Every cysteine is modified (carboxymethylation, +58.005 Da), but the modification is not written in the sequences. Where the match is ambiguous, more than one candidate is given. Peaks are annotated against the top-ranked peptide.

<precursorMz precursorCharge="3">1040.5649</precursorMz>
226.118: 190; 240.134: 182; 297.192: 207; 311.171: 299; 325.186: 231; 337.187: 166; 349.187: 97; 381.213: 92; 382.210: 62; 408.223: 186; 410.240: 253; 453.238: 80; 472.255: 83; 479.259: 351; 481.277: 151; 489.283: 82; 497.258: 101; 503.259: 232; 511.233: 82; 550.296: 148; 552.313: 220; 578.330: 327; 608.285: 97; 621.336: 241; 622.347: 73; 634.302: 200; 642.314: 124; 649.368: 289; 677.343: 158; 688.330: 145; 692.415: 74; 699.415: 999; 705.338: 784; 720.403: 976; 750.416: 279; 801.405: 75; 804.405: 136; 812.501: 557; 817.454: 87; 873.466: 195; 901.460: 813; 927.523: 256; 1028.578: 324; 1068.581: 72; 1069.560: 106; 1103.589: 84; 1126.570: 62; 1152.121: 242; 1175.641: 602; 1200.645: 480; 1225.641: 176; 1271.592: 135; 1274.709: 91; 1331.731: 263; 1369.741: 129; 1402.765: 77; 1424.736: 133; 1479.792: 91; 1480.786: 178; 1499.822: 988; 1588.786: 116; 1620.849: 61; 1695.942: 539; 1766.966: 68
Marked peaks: y4 = 489.283, y6 +PI = 699.415, y7 +I = 812.501, y8 +D = 927.523, y9 +T = 1028.578, y10 +F = 1175.641, y11 +V = 1274.709, y12 +G = 1331.731, y13 +A = 1402.765, y14 +P = 1499.822, y14^2+ = 750.416, y16 +PV = 1695.942, y17 +A = 1766.966, y22^2+ = 1103.589, y23^2+ +P = 1152.121, y24^2+ +P = 1200.645, b3 +AAP = 240.134, b4 +A = 311.171, b5 +P = 408.223, b6 +A = 479.259, b7 +A = 550.296, b8 +A = 621.336, b9 +V = 720.403, b10 +P = 817.454, b13 +PPG = 1068.581, b17 = 1424.736, b19 +PV = 1620.849, y4-NH3 = 472.255, y31-NH3^2+ = 1480.786, int(PAG) = 226.118, int(VPAG) = 325.186, int(APAP) = 337.187, int(PPPG) = 349.187, int(PAAAV) = 410.240, int(PPPGPG) = 503.259, int(PGPGMA) = 511.233
Candidate: AAPAPAAAVPPPGPGMAPVPAGVFTDIPISNIR (high, 99%)
PTMs: none; Error: +2.9 ppm; Intensity explained: 66%; Backbone bonds with an ion: 22 of 32; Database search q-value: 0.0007; Protein match: Acetyltransferase component of pyruvate dehydrogenase complex (DLAT, U3CZZ0); Organism: Callithrix jacchus; Precursor neutral mass: 3118.673 Da; Order taken from the database: A1-P3, P12-G13, P14-M16, P18-V19, P28-I29, S30-R33

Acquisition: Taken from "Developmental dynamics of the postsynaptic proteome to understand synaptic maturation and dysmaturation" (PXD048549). The study covers Callithrix jacchus and Mus musculus. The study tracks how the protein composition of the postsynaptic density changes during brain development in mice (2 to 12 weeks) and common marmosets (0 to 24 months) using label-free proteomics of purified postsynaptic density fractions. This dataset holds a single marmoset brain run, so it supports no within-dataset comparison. The digestion used trypsin. MS2 spectra: HCD, acquired on Q Exactive HF-X.